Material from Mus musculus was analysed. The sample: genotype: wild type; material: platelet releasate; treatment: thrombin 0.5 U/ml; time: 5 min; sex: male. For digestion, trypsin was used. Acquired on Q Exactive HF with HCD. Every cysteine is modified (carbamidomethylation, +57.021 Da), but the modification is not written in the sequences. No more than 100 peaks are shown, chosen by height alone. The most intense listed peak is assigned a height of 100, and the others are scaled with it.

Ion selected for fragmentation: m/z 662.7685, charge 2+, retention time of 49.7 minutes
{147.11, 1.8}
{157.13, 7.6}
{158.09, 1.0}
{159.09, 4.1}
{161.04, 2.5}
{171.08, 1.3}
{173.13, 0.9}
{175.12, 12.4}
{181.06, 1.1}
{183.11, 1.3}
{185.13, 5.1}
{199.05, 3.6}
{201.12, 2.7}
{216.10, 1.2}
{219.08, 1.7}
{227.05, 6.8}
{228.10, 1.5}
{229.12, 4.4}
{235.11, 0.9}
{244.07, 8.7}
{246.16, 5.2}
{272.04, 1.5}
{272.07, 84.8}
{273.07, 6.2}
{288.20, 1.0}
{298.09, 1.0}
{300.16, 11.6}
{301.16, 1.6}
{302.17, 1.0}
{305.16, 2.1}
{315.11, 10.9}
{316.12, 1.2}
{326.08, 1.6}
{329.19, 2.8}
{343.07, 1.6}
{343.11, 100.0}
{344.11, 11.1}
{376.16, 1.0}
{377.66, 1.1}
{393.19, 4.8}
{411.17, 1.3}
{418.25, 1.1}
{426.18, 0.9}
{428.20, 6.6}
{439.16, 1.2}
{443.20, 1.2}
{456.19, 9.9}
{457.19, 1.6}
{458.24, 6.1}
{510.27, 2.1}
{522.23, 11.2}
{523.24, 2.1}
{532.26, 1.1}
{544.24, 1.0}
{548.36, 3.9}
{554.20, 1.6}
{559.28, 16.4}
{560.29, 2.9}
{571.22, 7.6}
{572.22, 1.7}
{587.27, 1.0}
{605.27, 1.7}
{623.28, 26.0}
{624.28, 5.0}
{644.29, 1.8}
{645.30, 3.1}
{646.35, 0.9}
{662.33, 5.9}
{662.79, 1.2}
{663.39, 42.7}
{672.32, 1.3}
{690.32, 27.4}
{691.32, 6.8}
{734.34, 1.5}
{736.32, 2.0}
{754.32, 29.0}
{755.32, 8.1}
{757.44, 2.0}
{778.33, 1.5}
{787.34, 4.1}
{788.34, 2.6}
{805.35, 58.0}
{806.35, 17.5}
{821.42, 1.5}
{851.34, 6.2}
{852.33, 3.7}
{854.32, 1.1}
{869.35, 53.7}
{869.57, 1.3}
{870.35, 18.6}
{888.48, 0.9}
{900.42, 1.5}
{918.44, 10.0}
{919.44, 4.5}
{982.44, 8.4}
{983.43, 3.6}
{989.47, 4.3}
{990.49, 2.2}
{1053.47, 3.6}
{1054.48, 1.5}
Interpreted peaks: b3 343.11, b2 272.07, y7-CH4SO 805.35, y7 869.35, y6 754.32, y6-CH4SO 690.32, y5 623.28, y7 iso1 870.35, y7-CH4SO iso1 806.35, y5-CH4SO 559.28, y1 175.12, int ALD 300.16, y4 522.23, b3 iso1 344.11, a3 315.11, y8-CH4SO 918.44, b4 456.19, a2 244.07, y8 982.44, y6 iso1 755.32, int AL-CO 157.13, b5 571.22, y6-CH4SO iso1 691.32, a4 428.20, y7-H2O 851.34, b2 iso1 273.07, y4-CH4SO 458.24, y2 246.16, int AL 185.13, y5 iso1 624.28, y3 393.19, y8-CH4SO iso1 919.44, int LD 229.12, y9-CH4SO 989.47, y9 1053.47, y5-CH4SO iso1 560.29, y3-CH4SO 329.19, int LD-CO 201.12, y4 iso1 523.24, y5-H2O 605.27, b5 iso1 572.22, int M[Oxidation]A 219.08, int ALD iso1 301.16, b4 iso1 457.19, b5-NH3 554.20, b3-NH3 326.08, a3 iso1 316.12, b4-NH3 439.16, y6 2+ 377.66, y1-NH3 158.09, y3-NH3 376.16, y7-H2O 2+ 426.18
Possible sequences:
- CQ[Ammonia-loss]ALDMTEM[Oxidation]AR	strong, 90%
Modifications: ammonia loss on Q2 and oxidation on M9; Molecular formula: C51H85N15O20S3; Explained intensity: 83%; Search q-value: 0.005; Protein: Kininogen-1 (Kng1, O08677); Protein positions: 369-379; Taxon: Mus musculus; Measured neutral mass: 1323.522 Da; Residues whose order the peaks leave open: C1-Q2